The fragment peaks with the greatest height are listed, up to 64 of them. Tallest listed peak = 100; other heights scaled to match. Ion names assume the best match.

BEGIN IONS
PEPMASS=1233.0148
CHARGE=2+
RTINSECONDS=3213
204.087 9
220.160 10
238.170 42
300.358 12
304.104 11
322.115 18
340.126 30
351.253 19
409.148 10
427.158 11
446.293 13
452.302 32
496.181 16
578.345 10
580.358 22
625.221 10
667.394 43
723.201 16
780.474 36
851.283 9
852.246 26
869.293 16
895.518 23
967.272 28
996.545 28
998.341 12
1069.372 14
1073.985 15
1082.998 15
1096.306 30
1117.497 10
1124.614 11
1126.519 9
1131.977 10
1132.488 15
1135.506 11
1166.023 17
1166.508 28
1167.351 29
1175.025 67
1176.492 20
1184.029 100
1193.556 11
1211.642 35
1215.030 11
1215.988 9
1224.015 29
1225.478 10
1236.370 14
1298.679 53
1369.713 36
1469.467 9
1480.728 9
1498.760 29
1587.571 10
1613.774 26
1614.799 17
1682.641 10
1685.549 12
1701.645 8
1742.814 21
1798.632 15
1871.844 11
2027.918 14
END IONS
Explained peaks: 238.170: y2 +SK(+4.03) | 351.253: y3 +I | 452.302: y4 +T | 580.358: y5 +Q | 667.394: y6 +S | 780.474: y7 +L | 895.518: y8 +D | 996.545: y9 +T | 1124.614: y10 +Q | 1211.642: y11 +S | 1298.679: y12 +S | 1369.713: y13 +A | 1498.760: y14 +E | 1613.774: y15 +D | 1742.814: y16 +E | 1871.844: y17 +E | 1131.977: y20 2+ +HSS(+79.97) | 340.126: b3 +DSH | 427.158: b4 +S | 723.201: b6 +S(+79.97)E | 852.246: b7 +E | 967.272: b8 +D | 1096.306: b9 +E | 1167.351: b10 +A | 1469.467: b13 +SSQ | 1685.549: b15 +TD | 1798.632: b16 +L | 220.160: y2-H2O | 1480.728: y14-H2O | 2027.918: y19-H3PO4 | 1082.998: y20-H3PO4 2+ | 1126.519: y21-H3PO4 2+ | 1166.508: y21-H2O 2+ | 322.115: b3-H2O | 409.148: b4-H2O | 496.181: b5-H3PO4 | 625.221: b6-H3PO4 | 869.293: b8-H3PO4 | 998.341: b9-H3PO4 | 1069.372: b10-H3PO4 | 1236.370: b11-H2O | 1587.571: b15-H3PO4 | 1184.029: precursor-H3PO4 2+ | 1224.015: precursor-H2O 2+ | 1132.488: y20 2+ M+1
Leading candidate: DSHSS(+79.97)EEDEASSQTDLSQTISK(+4.03)
Reliability: fairly high
Lower-ranked matches: DSHS(+79.97)SEEDEASSQTDLSQTISK(+4.03) (very low)
Modified residues: phosphorylation on S5 and a SILAC label on K22
Chemical formula: C93H146[2H]4N27O49P
Mass error: +3.5 ppm
Cleavages seen: 19 of 21
Protein: Torsin-1A-interacting protein 1 (TOR1AIP1, Q5JTV8)
Residues: 153-174
Measured neutral mass: 2464.015 Da

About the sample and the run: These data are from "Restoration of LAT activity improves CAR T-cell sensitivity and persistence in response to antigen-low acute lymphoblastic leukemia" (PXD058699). The specimen is from Homo sapiens. Sample conditions: strain: Jurkat (CD22BBz CAR clone) co-incubated with NALM6; material: cells; time: 15 min co-incubation; extract: phosphopeptides (TiO2 and Fe-NTA enrichment); fraction: high pH fraction 6. Digest: trypsin. Which instrument and fragmentation? Q Exactive HF-X and HCD.